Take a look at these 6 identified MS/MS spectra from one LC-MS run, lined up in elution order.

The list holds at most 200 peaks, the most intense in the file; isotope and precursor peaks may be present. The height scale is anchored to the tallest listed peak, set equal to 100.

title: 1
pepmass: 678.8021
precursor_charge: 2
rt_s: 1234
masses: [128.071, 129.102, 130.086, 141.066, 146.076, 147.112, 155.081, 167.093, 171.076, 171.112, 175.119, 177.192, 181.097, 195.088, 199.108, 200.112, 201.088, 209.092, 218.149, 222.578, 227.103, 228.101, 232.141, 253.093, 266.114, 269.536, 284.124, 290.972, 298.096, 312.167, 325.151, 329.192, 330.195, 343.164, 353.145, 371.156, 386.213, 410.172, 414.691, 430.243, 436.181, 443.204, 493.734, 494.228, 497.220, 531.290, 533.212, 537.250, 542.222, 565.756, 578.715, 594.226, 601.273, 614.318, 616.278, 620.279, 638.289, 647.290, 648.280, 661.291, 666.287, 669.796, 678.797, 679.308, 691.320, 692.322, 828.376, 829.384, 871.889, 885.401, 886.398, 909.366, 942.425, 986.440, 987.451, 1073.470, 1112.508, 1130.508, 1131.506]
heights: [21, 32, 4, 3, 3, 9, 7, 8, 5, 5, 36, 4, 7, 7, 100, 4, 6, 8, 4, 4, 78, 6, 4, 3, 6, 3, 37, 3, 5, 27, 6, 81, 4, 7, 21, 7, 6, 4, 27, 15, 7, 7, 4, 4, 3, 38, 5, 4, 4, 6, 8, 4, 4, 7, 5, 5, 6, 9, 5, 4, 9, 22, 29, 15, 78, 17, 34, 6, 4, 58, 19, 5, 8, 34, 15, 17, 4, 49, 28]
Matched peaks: 175.119 -> y1, 232.141 -> y2, 329.192 -> y3, 430.243 -> y4, 531.290 -> y5, 691.320 -> y6, 828.376 -> y7, 414.691 -> y7^2, 885.401 -> y8, 443.204 -> y8^2, 986.440 -> y9, 493.734 -> y9^2, 1073.470 -> y10, 537.250 -> y10^2, 1130.508 -> y11, 565.756 -> y11^2, 601.273 -> y12^2, 227.103 -> b2, 284.124 -> b3, 371.156 -> b4, 666.287 -> b7, 312.167 -> y3-NH3, 1112.508 -> y11-H2O, 209.092 -> b2-H2O, 266.114 -> b3-H2O, 353.145 -> b4-H2O, 648.280 -> b7-H2O, 909.366 -> b9-H2O, 128.071 -> a1, 199.108 -> a2, 343.164 -> a4, 638.289 -> a7, 669.796 -> precursor-H2O^2, 155.081 -> int(PG), 167.093 -> int(GH-CO), 195.088 -> int(GH), 298.096 -> int(HC[Carbamidomethyl]), 200.112 -> a2+i, 330.195 -> y3+i, 692.322 -> y6+i, 829.384 -> y7+i, 886.398 -> y8+i, 987.451 -> y9+i, 1131.506 -> y11+i
Candidates, best first:
* [Delta:H(2)C(2)]-EAGSTGHC[Carbamidomethyl]TTPGR - 0.90
Modified residues: an acetaldehyde adduct on the N-terminus and carbamidomethylation on C8

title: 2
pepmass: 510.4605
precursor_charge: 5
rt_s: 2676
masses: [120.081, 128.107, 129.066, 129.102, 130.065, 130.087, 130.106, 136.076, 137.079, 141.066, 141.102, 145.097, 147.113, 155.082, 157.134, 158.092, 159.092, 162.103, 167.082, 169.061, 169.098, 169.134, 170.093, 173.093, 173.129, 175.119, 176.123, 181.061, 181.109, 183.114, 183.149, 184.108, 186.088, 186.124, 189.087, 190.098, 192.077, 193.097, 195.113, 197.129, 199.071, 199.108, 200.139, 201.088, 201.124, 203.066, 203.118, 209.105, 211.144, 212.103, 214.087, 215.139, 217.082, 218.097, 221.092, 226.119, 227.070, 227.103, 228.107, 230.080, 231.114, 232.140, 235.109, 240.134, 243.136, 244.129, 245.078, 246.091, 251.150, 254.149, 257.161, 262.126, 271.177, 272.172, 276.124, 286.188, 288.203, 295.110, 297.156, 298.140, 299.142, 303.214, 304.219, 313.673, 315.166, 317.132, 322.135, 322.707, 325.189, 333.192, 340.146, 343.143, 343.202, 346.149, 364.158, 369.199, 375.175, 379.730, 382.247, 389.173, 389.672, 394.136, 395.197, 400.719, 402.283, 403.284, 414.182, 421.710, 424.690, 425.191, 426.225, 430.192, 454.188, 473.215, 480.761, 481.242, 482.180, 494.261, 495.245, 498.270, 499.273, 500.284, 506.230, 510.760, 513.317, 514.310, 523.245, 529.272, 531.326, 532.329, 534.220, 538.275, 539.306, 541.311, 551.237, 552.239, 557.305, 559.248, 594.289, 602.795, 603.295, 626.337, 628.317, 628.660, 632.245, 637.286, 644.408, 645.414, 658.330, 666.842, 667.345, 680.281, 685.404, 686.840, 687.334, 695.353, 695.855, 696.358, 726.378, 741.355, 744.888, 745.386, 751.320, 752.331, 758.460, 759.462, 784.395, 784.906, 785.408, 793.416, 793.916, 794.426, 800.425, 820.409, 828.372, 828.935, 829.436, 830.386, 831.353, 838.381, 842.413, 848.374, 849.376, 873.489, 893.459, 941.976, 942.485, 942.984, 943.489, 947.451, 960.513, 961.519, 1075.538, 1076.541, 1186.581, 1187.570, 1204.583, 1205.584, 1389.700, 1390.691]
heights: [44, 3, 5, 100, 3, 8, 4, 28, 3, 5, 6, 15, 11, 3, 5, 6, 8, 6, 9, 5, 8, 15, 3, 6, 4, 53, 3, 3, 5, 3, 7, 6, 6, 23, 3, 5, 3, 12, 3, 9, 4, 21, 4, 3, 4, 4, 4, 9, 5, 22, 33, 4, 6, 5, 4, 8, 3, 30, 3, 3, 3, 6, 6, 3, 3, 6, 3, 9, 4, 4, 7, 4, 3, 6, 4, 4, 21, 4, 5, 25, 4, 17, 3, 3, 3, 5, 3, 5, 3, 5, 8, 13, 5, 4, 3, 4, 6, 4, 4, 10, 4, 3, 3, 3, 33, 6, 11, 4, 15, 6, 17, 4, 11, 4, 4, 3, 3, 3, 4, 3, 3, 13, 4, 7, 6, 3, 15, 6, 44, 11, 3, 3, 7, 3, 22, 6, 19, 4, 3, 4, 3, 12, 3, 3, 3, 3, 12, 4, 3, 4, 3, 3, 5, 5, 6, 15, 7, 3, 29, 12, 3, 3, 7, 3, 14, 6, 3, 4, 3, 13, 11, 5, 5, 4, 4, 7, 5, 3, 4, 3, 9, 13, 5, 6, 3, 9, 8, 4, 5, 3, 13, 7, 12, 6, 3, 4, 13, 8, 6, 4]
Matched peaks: 175.119 -> y1, 303.214 -> y2, 402.283 -> y3, 531.326 -> y4, 644.408 -> y5, 322.707 -> y5^2, 758.460 -> y6, 379.730 -> y6^2, 873.489 -> y7, 960.513 -> y8, 480.761 -> y8^2, 1075.538 -> y9, 538.275 -> y9^2, 1204.583 -> y10, 602.795 -> y10^2, 666.842 -> y11^2, 1389.700 -> y12, 695.353 -> y12^2, 744.888 -> y13^2, 793.416 -> y14^2, 529.272 -> y14^3, 828.935 -> y15^2, 893.459 -> y16^2, 941.976 -> y17^2, 628.317 -> y17^3, 211.144 -> b2, 325.189 -> b3, 1186.581 -> b22^2, 158.092 -> y1-NH3, 286.188 -> y2-NH3, 513.317 -> y4-H2O, 257.161 -> y4-H2O^2, 658.330 -> y11-NH3^2, 686.840 -> y12-NH3^2, 784.906 -> y14-NH3^2, 183.149 -> a2, 254.149 -> int(PVG), 297.156 -> int(GKE-H2O), 298.140 -> int(PEA), 315.166 -> int(GKE), 340.146 -> int(MAH), 343.143 -> int(PNM), 382.247 -> int(PVGK), 414.182 -> int(PNMA), 430.192 -> int(GKED), 454.188 -> int(NMAH), 494.261 -> int(PEAPV), 551.237 -> int(PNMAH), 176.123 -> y1+i, 299.142 -> int(PEA)+i, 304.219 -> y2+i, 403.284 -> y3+i, 532.329 -> y4+i, 552.239 -> int(PNMAH)+i, 603.295 -> y10^2+i, 645.414 -> y5+i, 667.345 -> y11^2+i, 695.855 -> y12^2+i, 696.358 -> y12^2+2i, 745.386 -> y13^2+i, 759.462 -> y6+i, 785.408 -> y14-NH3^2+i, 793.916 -> y14^2+i, 829.436 -> y15^2+i, 942.485 -> y17^2+i, 942.984 -> y17^2+2i, 943.489 -> y17^2+3i, 961.519 -> y8+i, 1076.541 -> y9+i, 1205.584 -> y10+i
Candidates, best first:
* IPNMAHPEAPVGKEDSDNLEVKR via the M+2 peak - 0.98
Modified residues: none

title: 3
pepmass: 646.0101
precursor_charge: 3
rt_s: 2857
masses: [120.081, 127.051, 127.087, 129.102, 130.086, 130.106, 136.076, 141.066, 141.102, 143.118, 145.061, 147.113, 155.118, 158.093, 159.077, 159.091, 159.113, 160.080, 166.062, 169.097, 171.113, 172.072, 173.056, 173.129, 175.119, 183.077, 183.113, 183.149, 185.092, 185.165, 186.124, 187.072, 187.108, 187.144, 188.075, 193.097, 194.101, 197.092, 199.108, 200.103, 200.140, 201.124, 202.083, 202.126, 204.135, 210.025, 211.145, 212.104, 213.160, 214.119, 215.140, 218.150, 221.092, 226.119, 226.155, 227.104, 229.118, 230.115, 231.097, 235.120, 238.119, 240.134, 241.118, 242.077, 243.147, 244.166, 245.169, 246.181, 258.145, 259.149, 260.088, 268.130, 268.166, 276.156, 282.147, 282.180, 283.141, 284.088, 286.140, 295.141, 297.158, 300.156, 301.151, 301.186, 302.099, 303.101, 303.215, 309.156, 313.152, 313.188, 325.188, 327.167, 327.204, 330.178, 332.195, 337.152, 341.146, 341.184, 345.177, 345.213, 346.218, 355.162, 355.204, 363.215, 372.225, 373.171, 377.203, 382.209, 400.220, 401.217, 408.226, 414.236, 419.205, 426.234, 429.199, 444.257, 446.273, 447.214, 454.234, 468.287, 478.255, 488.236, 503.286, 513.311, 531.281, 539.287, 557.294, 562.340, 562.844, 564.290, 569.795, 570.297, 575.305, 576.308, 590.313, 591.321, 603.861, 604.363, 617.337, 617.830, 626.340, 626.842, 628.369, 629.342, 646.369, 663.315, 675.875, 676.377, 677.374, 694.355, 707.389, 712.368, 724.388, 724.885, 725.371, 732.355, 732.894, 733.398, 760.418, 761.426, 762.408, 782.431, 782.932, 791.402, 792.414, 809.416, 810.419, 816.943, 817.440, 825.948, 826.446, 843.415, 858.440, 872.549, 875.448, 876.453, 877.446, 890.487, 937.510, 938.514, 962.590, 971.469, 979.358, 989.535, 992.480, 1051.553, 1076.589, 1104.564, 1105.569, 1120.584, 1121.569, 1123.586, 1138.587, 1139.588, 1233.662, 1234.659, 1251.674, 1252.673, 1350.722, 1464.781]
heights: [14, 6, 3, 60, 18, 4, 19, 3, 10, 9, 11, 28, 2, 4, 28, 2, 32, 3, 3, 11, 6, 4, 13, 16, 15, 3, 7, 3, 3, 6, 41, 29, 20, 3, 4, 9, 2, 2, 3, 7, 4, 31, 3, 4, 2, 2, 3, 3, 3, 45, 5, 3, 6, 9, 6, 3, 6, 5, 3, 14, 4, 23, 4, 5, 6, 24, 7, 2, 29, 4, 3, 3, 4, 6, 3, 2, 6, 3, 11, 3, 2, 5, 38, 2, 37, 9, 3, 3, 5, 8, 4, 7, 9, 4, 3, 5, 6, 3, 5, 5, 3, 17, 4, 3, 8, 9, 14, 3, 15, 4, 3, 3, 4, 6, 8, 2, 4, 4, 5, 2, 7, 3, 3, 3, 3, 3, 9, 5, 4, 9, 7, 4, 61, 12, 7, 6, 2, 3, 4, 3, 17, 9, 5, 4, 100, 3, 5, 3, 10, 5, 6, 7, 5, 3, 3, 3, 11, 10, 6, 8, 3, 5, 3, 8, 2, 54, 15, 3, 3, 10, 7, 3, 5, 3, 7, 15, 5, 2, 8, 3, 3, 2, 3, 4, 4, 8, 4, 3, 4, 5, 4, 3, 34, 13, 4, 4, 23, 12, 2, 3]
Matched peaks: 147.113 -> y1, 276.156 -> y2, 377.203 -> y3, 478.255 -> y4, 575.305 -> y5, 712.368 -> y6, 809.416 -> y7, 937.510 -> y8, 1051.553 -> y9, 1138.587 -> y10, 569.795 -> y10^2, 1251.674 -> y11, 626.340 -> y11^2, 675.875 -> y12^2, 1464.781 -> y13, 732.894 -> y13^2, 782.431 -> y14^2, 825.948 -> y15^2, 173.056 -> b2, 286.140 -> b3, 373.171 -> b4, 129.102 -> y1-H2O, 130.086 -> y1-NH3, 557.294 -> y5-H2O, 694.355 -> y6-H2O, 791.402 -> y7-H2O, 1120.584 -> y10-H2O, 1121.569 -> y10-NH3, 1233.662 -> y11-H2O, 617.337 -> y11-H2O^2, 617.830 -> y11-NH3^2, 724.388 -> y13-NH3^2, 816.943 -> y15-H2O^2, 268.130 -> b3-H2O, 355.162 -> b4-H2O, 454.234 -> b5-H2O, 145.061 -> a2, 258.145 -> a3, 345.177 -> a4, 282.147 -> int(PTT-H2O), 283.141 -> int(SVN-H2O), 300.156 -> int(PTT), 301.151 -> int(SVN), 313.188 -> int(VNV), 327.204 -> int(NVL), 330.178 -> int(SNK), 363.215 -> int(KPH), 400.220 -> int(SVNV), 414.236 -> int(ISVN), 429.199 -> int(PTTE), 663.315 -> int(PHPTTE), 130.106 -> y1-H2O+i, 259.149 -> a3+i, 570.297 -> y10^2+i, 576.308 -> y5+i, 626.842 -> y11^2+i, 676.377 -> y12^2+i, 724.885 -> y13-NH3^2+i, 733.398 -> y13^2+i, 782.932 -> y14^2+i, 810.419 -> y7+i, 817.440 -> y15-H2O^2+i, 826.446 -> y15^2+i, 938.514 -> y8+i, 1139.588 -> y10+i, 1234.659 -> y11-H2O+i, 1252.673 -> y11+i
Candidates, best first:
* N[Deamidated]GISVNVLSNKPHPTTEK - 0.95
Modified residues: deamidation on N1

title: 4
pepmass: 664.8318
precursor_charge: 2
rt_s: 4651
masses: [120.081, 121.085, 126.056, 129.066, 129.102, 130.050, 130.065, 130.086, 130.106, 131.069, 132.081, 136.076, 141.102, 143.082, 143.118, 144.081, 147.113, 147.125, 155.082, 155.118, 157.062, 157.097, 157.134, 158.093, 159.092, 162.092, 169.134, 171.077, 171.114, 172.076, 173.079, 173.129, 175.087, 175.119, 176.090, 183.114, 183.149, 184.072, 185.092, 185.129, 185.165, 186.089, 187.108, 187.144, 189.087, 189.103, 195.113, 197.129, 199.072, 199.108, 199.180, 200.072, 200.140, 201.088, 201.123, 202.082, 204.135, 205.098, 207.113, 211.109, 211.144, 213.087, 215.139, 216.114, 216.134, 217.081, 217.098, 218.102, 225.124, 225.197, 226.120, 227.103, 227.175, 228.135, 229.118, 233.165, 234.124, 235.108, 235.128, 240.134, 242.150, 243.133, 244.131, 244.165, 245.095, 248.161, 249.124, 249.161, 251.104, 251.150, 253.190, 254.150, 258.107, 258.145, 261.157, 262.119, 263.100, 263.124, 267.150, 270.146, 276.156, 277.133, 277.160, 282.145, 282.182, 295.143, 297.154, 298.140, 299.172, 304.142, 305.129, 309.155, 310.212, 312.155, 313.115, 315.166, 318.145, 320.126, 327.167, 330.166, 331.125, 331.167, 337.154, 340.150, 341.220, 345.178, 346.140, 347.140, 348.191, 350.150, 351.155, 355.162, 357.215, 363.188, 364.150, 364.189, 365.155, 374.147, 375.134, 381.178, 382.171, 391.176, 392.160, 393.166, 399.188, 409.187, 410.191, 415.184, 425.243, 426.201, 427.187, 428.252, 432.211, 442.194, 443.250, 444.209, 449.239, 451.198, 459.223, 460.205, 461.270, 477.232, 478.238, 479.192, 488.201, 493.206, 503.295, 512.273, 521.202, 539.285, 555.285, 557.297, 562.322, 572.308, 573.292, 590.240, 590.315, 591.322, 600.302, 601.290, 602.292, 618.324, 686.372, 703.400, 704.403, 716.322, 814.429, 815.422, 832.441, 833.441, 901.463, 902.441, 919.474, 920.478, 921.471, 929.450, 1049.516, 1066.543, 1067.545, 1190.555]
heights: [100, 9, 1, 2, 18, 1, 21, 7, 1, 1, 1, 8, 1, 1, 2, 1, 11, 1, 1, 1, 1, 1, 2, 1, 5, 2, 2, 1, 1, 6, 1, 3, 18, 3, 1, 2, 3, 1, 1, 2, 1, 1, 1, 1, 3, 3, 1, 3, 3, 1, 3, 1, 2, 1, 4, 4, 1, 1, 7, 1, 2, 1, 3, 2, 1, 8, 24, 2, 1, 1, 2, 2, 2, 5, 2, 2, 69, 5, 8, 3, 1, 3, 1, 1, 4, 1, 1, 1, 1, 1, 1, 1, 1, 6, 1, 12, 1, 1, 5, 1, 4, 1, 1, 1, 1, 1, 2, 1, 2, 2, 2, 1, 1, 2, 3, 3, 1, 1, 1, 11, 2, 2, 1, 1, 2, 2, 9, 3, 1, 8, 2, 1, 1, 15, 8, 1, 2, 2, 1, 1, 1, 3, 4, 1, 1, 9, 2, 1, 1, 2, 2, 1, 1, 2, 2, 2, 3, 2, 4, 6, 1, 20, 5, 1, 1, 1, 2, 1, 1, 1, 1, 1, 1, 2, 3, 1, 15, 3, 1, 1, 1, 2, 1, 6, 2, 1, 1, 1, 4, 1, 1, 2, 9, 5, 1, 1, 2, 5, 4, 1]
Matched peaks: 147.113 -> y1, 276.156 -> y2, 363.188 -> y3, 477.232 -> y4, 590.315 -> y5, 703.400 -> y6, 832.441 -> y7, 919.474 -> y8, 1066.543 -> y9, 262.119 -> b2, 409.187 -> b3, 129.102 -> y1-H2O, 130.086 -> y1-NH3, 258.145 -> y2-H2O, 345.178 -> y3-H2O, 459.223 -> y4-H2O, 460.205 -> y4-NH3, 572.308 -> y5-H2O, 573.292 -> y5-NH3, 686.372 -> y6-NH3, 814.429 -> y7-H2O, 815.422 -> y7-NH3, 901.463 -> y8-H2O, 902.441 -> y8-NH3, 1049.516 -> y9-NH3, 245.095 -> b2-NH3, 391.176 -> b3-H2O, 392.160 -> b3-NH3, 479.192 -> b4-NH3, 234.124 -> a2, 184.072 -> int(NS-H2O), 189.087 -> int(SE-CO), 199.072 -> int(SE-H2O), 199.180 -> int(IL-CO), 200.140 -> int(LN-CO), 202.082 -> int(NS), 207.113 -> int(FS-CO), 215.139 -> int(EI-CO), 217.081 -> int(SE), 217.098 -> int(FS-H2O), 225.124 -> int(EI-H2O), 227.175 -> int(IL), 228.135 -> int(LN), 235.108 -> int(FS), 243.133 -> int(EI), 267.150 -> int(FF-CO), 295.143 -> int(FF), 297.154 -> int(LNS-H2O), 312.155 -> int(SEI-H2O), 313.115 -> int(NSE-H2O), 315.166 -> int(LNS), 330.166 -> int(SEI), 331.125 -> int(NSE), 341.220 -> int(ILN), 346.140 -> int(FSE-H2O), 364.150 -> int(FSE), 428.252 -> int(ILNS), 443.250 -> int(SEIL), 444.209 -> int(LNSE), 120.081 -> Imm-F, 121.085 -> Imm-F+i, 218.102 -> int(FS-H2O)+i, 235.128 -> a2+i, 263.124 -> b2+i, 277.160 -> y2+i, 331.167 -> int(SEI)+i, 347.140 -> int(FSE-H2O)+i, 364.189 -> y3+i, 365.155 -> int(FSE)+i, 393.166 -> b3-NH3+i, 410.191 -> b3+i, 478.238 -> y4+i, 591.322 -> y5+i, 704.403 -> y6+i, 833.441 -> y7+i, 920.478 -> y8+i, 1067.545 -> y9+i
Candidates, best first:
* NFFSEILNSEK via the M+1 peak - 0.99
Modified residues: none

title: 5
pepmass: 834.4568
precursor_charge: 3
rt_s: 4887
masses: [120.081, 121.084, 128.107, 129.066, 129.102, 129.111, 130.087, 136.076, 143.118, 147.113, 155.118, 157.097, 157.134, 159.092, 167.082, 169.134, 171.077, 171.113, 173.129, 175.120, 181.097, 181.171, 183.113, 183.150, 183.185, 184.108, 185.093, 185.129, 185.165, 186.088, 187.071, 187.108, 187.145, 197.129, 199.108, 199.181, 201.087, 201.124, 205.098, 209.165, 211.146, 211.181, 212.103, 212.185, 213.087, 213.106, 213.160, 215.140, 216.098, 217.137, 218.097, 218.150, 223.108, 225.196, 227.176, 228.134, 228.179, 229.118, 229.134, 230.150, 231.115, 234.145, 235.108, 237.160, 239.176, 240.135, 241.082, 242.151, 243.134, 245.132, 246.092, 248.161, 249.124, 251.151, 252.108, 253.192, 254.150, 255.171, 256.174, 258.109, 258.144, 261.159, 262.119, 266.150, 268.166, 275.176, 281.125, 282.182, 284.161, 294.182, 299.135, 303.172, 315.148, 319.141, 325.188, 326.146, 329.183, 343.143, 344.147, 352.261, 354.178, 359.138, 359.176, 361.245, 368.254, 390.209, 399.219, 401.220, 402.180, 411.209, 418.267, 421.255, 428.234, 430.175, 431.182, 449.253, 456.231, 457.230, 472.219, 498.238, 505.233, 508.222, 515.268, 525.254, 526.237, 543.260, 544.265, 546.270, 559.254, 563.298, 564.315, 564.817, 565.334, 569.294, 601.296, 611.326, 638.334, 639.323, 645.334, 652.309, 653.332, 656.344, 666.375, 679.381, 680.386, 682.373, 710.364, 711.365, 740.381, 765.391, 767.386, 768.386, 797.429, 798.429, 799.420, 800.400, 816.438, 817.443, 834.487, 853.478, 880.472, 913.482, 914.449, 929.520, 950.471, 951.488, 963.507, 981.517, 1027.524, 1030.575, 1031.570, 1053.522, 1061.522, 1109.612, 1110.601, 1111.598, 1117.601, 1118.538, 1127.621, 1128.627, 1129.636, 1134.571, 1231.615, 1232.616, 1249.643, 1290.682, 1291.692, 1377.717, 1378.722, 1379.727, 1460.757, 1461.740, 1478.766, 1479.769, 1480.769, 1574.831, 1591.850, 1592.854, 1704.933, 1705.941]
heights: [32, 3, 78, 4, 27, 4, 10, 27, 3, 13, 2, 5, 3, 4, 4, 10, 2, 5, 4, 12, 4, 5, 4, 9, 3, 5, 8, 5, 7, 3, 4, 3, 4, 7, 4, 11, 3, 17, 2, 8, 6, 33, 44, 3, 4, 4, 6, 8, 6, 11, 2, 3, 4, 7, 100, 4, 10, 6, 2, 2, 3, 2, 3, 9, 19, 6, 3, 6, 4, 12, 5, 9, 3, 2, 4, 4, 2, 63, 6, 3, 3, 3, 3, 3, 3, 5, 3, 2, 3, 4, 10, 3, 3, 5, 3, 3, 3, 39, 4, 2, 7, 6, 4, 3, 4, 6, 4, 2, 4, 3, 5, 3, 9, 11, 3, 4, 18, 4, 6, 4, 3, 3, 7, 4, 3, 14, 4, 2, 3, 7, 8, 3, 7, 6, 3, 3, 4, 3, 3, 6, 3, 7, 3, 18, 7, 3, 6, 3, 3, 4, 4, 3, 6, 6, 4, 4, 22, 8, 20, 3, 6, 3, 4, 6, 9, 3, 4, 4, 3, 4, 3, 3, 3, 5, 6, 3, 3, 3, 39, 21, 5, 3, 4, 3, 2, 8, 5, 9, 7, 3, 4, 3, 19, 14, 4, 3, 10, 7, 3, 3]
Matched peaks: 147.113 -> y1, 248.161 -> y2, 361.245 -> y3, 418.267 -> y4, 565.334 -> y5, 679.381 -> y6, 816.438 -> y7, 929.520 -> y8, 1030.575 -> y9, 1127.621 -> y10, 564.315 -> y10^2, 1290.682 -> y11, 1377.717 -> y12, 1478.766 -> y13, 1591.850 -> y14, 1704.933 -> y15, 255.171 -> b2, 368.254 -> b3, 797.429 -> b7, 129.102 -> y1-H2O, 130.087 -> y1-NH3, 230.150 -> y2-H2O, 201.124 -> y4-NH3^2, 1109.612 -> y10-H2O, 1110.601 -> y10-NH3, 1460.757 -> y13-H2O, 1461.740 -> y13-NH3, 1574.831 -> y14-NH3, 237.160 -> b2-H2O, 128.107 -> a1, 227.176 -> a2, 143.118 -> int(GL-CO), 157.097 -> int(SP-CO), 167.082 -> int(SP-H2O), 171.113 -> int(GL), 181.097 -> int(PT-H2O), 184.108 -> int(PN-CO), 185.093 -> int(SP), 185.165 -> int(VI-CO), 187.145 -> int(IT-CO), 197.129 -> int(IT-H2O), 199.108 -> int(PT), 205.098 -> int(FG), 212.103 -> int(PN), 213.160 -> int(VI), 215.140 -> int(IT), 217.137 -> int(ML-CO), 218.097 -> int(NM-CO), 245.132 -> int(ML), 246.092 -> int(NM), 251.151 -> int(LH), 252.108 -> int(HN), 262.119 -> int(NF), 281.125 -> int(SPN-H2O), 299.135 -> int(SPN), 319.141 -> int(NFG), 343.143 -> int(PNM), 359.176 -> int(NML), 430.175 -> int(SPNM), 449.253 -> int(PTLH), 456.231 -> int(PNML), 563.298 -> int(PTLHN), 710.364 -> int(PTLHNF), 120.081 -> Imm-F, 136.076 -> Imm-Y, 121.084 -> Imm-F+i, 129.111 -> a1+i, 213.106 -> int(PN)+i, 228.179 -> a2+i, 256.174 -> b2+i, 344.147 -> int(PNM)+i, 431.182 -> int(SPNM)+i, 457.230 -> int(PNML)+i, 564.817 -> y10^2+i, 680.386 -> y6+i, 711.365 -> int(PTLHNF)+i, 798.429 -> b7+i, 817.443 -> y7+i, 1031.570 -> y9+i, 1111.598 -> y10-NH3+i, 1128.627 -> y10+i, 1129.636 -> y10+2i, 1291.692 -> y11+i, 1378.722 -> y12+i, 1379.727 -> y12+2i, 1479.769 -> y13+i, 1480.769 -> y13+2i, 1592.854 -> y14+i, 1705.941 -> y15+i
Candidates, best first:
* [Acetyl]-LVISPNMLITSYPTLHNFGLTK - 0.85
* another sequence or form - 0.15
Modified residues: acetylation on the N-terminus

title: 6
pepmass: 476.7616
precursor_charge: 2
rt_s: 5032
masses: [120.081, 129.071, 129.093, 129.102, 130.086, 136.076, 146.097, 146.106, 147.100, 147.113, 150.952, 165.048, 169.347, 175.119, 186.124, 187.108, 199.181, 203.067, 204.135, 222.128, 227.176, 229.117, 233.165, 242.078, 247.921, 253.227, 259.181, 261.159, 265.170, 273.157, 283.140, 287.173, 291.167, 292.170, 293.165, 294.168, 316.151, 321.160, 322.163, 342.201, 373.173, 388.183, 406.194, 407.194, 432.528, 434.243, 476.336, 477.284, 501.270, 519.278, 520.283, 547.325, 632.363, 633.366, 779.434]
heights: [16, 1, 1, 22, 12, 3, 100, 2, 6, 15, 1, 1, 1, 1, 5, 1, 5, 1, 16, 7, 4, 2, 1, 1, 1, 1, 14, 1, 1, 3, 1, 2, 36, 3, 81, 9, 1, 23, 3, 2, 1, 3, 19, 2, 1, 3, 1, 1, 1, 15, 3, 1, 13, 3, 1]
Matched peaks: 147.113 -> y1, 204.135 -> y2, 291.167 -> y3, 406.194 -> y4, 519.278 -> y5, 632.363 -> y6, 779.434 -> y7, 321.160 -> b2, 434.243 -> b3, 547.325 -> b4, 129.102 -> y1-H2O, 130.086 -> y1-NH3, 186.124 -> y2-H2O, 187.108 -> y2-NH3, 273.157 -> y3-H2O, 388.183 -> y4-H2O, 501.270 -> y5-H2O, 146.097 -> a1, 293.165 -> a2, 199.181 -> int(IL-CO), 203.067 -> int(DS), 227.176 -> int(IL), 229.117 -> int(LD), 233.165 -> int(FI-CO), 261.159 -> int(FI), 316.151 -> int(LDS), 342.201 -> int(ILD), 373.173 -> int(LDSG), 120.081 -> Imm-F, 147.100 -> a1+i, 292.170 -> y3+i, 294.168 -> a2+i, 322.163 -> b2+i, 407.194 -> y4+i, 520.283 -> y5+i, 633.366 -> y6+i
Candidates, best first:
* [Delta:H(2)C(2)]-FFILDSGK - 0.85
* another sequence or form - 0.15
Modified residues: an acetaldehyde adduct on the N-terminus

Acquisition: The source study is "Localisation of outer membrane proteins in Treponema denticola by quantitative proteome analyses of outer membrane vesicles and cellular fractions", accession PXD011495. Biological source: Treponema denticola ATCC 35405. The proteins had been digested by trypsin. For these measurements the instrument was Q Exactive and fragmentation was done by HCD.